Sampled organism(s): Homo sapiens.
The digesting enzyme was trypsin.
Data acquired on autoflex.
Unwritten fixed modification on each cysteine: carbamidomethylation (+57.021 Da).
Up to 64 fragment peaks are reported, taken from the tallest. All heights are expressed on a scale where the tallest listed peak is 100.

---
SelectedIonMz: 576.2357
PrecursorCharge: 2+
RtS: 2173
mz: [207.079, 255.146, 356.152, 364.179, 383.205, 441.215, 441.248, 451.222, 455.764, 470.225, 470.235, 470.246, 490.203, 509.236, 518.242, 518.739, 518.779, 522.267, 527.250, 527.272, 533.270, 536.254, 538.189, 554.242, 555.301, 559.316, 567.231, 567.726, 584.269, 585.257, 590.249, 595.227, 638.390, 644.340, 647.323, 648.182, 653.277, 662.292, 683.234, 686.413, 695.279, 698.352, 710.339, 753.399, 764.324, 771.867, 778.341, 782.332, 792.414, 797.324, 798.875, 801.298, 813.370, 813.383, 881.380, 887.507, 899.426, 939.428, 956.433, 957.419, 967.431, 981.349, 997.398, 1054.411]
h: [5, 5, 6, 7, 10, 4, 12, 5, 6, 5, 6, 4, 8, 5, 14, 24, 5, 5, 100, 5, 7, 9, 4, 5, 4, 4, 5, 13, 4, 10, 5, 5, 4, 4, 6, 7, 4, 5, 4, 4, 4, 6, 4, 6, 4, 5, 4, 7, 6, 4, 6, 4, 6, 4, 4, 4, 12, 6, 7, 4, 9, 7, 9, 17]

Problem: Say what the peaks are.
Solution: 527.250 -> precursor-H3PO4++, 1054.411 -> y9, 567.726 -> precursor-NH3++, 899.426 -> y8-H3PO4, 383.205 -> y3-H2O, 585.257 -> y5-H3PO4, 997.398 -> y8, 490.203 -> y8-H2O++, 782.332 -> b8-H3PO4, 956.433 -> y9-H3PO4, 698.352 -> y6-H3PO4, 356.152 -> b4, 470.235 -> y4-H3PO4, 567.231 -> precursor-H2O++, 255.146 -> y2-NH3, 451.222 -> b5-H2O, 584.269 -> b6, 653.277 -> b7-H3PO4, 683.234 -> y5

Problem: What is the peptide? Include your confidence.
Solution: PGSNLDS[Phospho]EPR (prob. 0.99)